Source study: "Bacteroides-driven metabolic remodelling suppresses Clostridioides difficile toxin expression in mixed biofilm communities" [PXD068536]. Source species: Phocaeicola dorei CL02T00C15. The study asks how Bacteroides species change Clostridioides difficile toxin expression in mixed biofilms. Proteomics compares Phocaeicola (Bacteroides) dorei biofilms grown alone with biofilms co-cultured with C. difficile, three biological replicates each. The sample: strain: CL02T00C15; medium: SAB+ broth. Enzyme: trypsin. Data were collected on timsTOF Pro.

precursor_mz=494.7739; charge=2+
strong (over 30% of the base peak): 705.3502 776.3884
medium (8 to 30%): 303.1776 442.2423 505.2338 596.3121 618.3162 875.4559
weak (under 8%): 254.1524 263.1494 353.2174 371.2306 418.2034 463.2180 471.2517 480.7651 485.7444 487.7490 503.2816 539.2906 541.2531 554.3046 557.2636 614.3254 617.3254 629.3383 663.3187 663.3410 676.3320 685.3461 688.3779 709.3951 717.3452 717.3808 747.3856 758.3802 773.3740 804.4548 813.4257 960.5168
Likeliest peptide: IVASISDQR [99%]
Modified residues: none
Error: -1.7 ppm
Species: Phocaeicola dorei
Neutral mass: 987.533 Da
Stretches of unproven order: Q8-R9
Peak assignments:
* 303.1776 = y2
* 353.2174 = b4-H2O
* 371.2306 = b4
* 418.2034 = y3
* 505.2338 = y4
* 618.3162 = y5
* 705.3502 = y6
* 758.3802 = y7-H2O
* 776.3884 = y7
* 875.4559 = y8